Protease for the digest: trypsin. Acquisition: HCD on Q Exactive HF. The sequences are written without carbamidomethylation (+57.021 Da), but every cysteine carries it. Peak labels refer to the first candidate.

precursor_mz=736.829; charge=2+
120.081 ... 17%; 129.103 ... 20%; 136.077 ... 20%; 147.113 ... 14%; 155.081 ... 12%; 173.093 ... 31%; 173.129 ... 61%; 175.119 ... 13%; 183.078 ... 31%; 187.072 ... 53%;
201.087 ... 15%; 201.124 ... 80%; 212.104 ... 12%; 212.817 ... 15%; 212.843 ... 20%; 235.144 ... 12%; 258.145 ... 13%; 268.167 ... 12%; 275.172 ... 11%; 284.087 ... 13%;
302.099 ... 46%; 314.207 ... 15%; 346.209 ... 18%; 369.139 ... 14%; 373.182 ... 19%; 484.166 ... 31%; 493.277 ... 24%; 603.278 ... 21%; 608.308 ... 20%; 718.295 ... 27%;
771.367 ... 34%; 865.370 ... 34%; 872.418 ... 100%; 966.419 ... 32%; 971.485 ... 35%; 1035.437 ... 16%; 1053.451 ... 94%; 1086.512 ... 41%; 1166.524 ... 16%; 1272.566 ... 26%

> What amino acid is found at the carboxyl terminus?
K, that is, lysine.

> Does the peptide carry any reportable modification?
No, none.

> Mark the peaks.
147.113,y1+ +K
275.172,y2+ +Q
346.209,y3+ +A
493.277,y4+ +F
608.308,y5+ +D
771.367,y6+ +Y
872.418,y7+ +T
971.485,y8+ +V
1086.512,y9+ +D
1272.566,y11+ +GE
201.087,b2+ +EA
129.103,y1-H2O+
258.145,y2-NH3+
183.078,b2-H2O+
369.139,b4-H2O+
484.166,b5-H2O+
173.093,a2+
173.129,int. VT-CO
187.072,int. GE
201.124,int. VT
284.087,int. GED-H2O
302.099,int. GED
120.081,imm. F
136.077,imm. Y

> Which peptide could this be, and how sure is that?
- EAGEDVTYDFAQK: 99%

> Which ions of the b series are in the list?
b2.

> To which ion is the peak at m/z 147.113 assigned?
That's y1+ at m/z 147.113, in other words the last residue (K), charge 1+.

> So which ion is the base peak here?
The signal at m/z 872.418 corresponds to y7+, namely the last 7 residues (TYDFAQK), charge 1+.